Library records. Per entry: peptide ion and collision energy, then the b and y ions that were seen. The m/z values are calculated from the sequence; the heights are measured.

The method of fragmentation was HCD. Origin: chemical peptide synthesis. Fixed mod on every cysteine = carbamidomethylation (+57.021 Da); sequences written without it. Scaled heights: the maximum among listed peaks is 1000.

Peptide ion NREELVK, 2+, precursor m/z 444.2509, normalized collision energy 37
147.113 / 420 = y1, 246.181 / 80 = y2, 265.122 / 40 = b4(2+), 271.151 / 50 = b2, 400.194 / 80 = b3, 529.237 / 1000 = b4, 642.321 / 770 = b5, 741.389 / 160 = b6

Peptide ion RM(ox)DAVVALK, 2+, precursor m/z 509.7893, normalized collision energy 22
147.113 / 630 = y1, 260.197 / 380 = y2, 331.234 / 220 = y3, 344.676 / 200 = b6(2+), 380.195 / 410 = b7(2+), 419.171 / 200 = b3, 430.302 / 100 = y4, 436.737 / 110 = b8(2+)
589.276 / 190 = b5, 600.408 / 120 = y6, 688.345 / 440 = b6, 759.382 / 1000 = b7, 872.466 / 950 = b8

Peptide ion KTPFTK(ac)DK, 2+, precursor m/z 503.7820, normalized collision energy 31
147.113 / 30 = y1, 230.150 / 130 = b2, 262.140 / 20 = y2, 389.211 / 360 = y6(2+), 430.729 / 20 = b7(2+), 432.245 / 60 = y3, 439.735 / 30 = y7(2+), 533.293 / 160 = y4
680.361 / 110 = y5, 777.414 / 1000 = y6, 860.451 / 50 = b7, 878.462 / 160 = y7

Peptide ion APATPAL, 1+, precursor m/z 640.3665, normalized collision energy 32
169.097 / 520 = b2, 203.139 / 70 = y2, 240.134 / 190 = b3, 300.192 / 1000 = y3, 341.182 / 510 = b4, 401.239 / 190 = y4, 438.235 / 30 = b5, 509.272 / 60 = b6
569.329 / 50 = y6

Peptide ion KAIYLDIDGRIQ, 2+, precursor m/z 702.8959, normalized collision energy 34
147.076 / 200 = y1, 200.139 / 353 = b2, 260.160 / 94 = y2, 313.223 / 518 = b3, 416.262 / 35 = y3, 473.283 / 1000 = y4, 476.287 / 306 = b4, 573.319 / 82 = b10(2+)
588.310 / 271 = y5, 589.371 / 129 = b5, 629.861 / 24 = b11(2+), 701.394 / 494 = y6, 704.398 / 94 = b6, 816.421 / 694 = y7, 929.505 / 612 = y8, 932.509 / 47 = b8
1092.568 / 777 = y9, 1205.652 / 318 = y10, 1276.690 / 223 = y11

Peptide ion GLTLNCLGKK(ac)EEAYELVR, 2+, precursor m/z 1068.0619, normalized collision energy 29
171.113 / 50 = b2, 175.119 / 300 = y1, 272.160 / 390 = b3, 387.271 / 160 = y3, 516.314 / 60 = y4, 659.318 / 160 = b6, 679.377 / 60 = y5, 750.414 / 200 = y6
818.922 / 230 = y13(2+), 875.943 / 370 = y14(2+), 879.457 / 230 = y7, 932.485 / 370 = y15(2+), 957.519 / 140 = b9, 983.009 / 590 = y16(2+), 1008.500 / 490 = y8, 1039.551 / 80 = y17(2+)
1127.624 / 70 = b10, 1178.605 / 710 = y9, 1306.700 / 190 = y10, 1363.722 / 1000 = y11, 1476.806 / 330 = y12, 1636.836 / 240 = y13, 1750.879 / 260 = y14

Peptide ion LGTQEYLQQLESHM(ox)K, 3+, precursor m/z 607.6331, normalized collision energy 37
147.113 / 190 = y1, 171.113 / 540 = b2, 259.623 / 30 = y4(2+), 272.160 / 160 = b3, 294.148 / 800 = y2, 380.687 / 120 = y6(2+), 400.219 / 80 = b4, 431.207 / 500 = y3
444.716 / 50 = y7(2+), 508.745 / 50 = y8(2+), 518.239 / 1000 = y4, 529.262 / 280 = b5, 565.287 / 420 = y9(2+), 646.819 / 140 = y10(2+), 647.282 / 980 = y5, 692.325 / 390 = b6
711.340 / 70 = y11(2+), 760.366 / 870 = y6, 775.369 / 80 = y12(2+), 805.409 / 140 = b7, 825.893 / 30 = y13(2+), 854.404 / 100 = y14(2+), 888.424 / 420 = y7, 933.468 / 50 = b8
1016.483 / 280 = y8, 1061.526 / 30 = b9, 1129.567 / 250 = y9, 1292.630 / 130 = y10, 1421.673 / 80 = y11

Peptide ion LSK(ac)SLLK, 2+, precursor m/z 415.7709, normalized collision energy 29
147.113 / 140 = y1, 201.123 / 100 = b2, 260.197 / 100 = y2, 359.229 / 60 = y6(2+), 371.229 / 90 = b3, 373.281 / 40 = y3, 458.261 / 60 = b4, 460.313 / 180 = y4
571.345 / 40 = b5, 630.419 / 380 = y5, 717.451 / 1000 = y6

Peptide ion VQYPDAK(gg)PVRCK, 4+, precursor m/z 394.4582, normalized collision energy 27
147.113 / 50 = y1, 228.134 / 510 = b2, 281.660 / 10 = y4(2+), 307.143 / 30 = y2, 324.852 / 60 = y7(3+), 330.187 / 540 = y5(2+), 391.198 / 250 = b3, 395.545 / 850 = y9(3+)
449.899 / 100 = y10(3+), 451.255 / 190 = y6(2+), 463.245 / 100 = y3, 486.774 / 340 = y7(2+), 544.287 / 470 = y8(2+), 562.313 / 80 = y4, 592.814 / 1000 = y9(2+), 603.277 / 20 = b5
659.366 / 830 = y5, 674.346 / 50 = y10(2+), 901.504 / 20 = y6, 972.541 / 50 = y7, 1087.568 / 20 = y8

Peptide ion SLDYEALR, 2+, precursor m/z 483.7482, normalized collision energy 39
175.119 / 450 = y1, 201.123 / 280 = b2, 288.203 / 60 = y2, 316.150 / 100 = b3, 359.240 / 350 = y3, 488.283 / 280 = y4, 651.346 / 730 = y5, 766.373 / 1000 = y6
879.457 / 10 = y7

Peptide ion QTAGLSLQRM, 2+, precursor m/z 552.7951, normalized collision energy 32
150.058 / 20 = y1, 230.114 / 120 = b2, 301.151 / 20 = b3, 306.159 / 80 = y2, 358.172 / 20 = b4, 434.218 / 190 = y3, 478.270 / 130 = b9(2+), 547.302 / 230 = y4
634.334 / 1000 = y5, 747.418 / 150 = y6, 804.440 / 520 = y7, 875.477 / 700 = y8, 976.524 / 140 = y9

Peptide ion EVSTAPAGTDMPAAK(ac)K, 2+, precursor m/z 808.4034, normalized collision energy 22
147.113 / 20 = y1, 229.118 / 20 = b2, 316.150 / 10 = b3, 317.218 / 30 = y2, 417.198 / 30 = b4, 488.235 / 220 = b5, 556.345 / 80 = y5, 564.790 / 280 = y11(2+)
600.308 / 90 = y12(2+), 650.832 / 30 = y13(2+), 656.325 / 20 = b7, 687.386 / 30 = y6, 694.348 / 100 = y14(2+), 802.413 / 30 = y7, 903.460 / 20 = y8, 960.482 / 80 = y9
1031.519 / 20 = y10, 1060.462 / 30 = b11, 1128.572 / 1000 = y11, 1199.609 / 50 = y12, 1299.589 / 20 = b14, 1300.657 / 30 = y13, 1387.689 / 30 = y14, 1469.694 / 10 = b15

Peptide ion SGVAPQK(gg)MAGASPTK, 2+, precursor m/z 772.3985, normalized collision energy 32
145.061 / 20 = b2, 147.113 / 50 = y1, 244.129 / 480 = b3, 248.160 / 40 = y2, 315.166 / 90 = b4, 345.213 / 240 = y3, 432.245 / 110 = y4, 502.763 / 20 = y9(2+)
503.282 / 20 = y5, 540.278 / 10 = b6, 560.304 / 140 = y6, 566.793 / 30 = y10(2+), 615.319 / 1000 = y11(2+), 631.341 / 150 = y7, 650.838 / 210 = y12(2+), 700.372 / 10 = y13(2+)
762.381 / 210 = y8, 782.416 / 10 = b7, 913.456 / 10 = b8, 1004.519 / 190 = y9, 1132.578 / 70 = y10, 1199.584 / 10 = b12, 1229.631 / 560 = y11, 1300.668 / 90 = y12

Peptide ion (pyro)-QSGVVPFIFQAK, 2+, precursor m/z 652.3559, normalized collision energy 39
147.113 / 140 = y1, 199.071 / 70 = b2, 218.150 / 270 = y2, 256.093 / 30 = b3, 346.208 / 290 = y3, 355.161 / 1000 = b4, 425.745 / 210 = y7(2+), 454.230 / 50 = b5
493.277 / 730 = y4, 606.361 / 390 = y5, 753.429 / 290 = y6, 850.482 / 790 = y7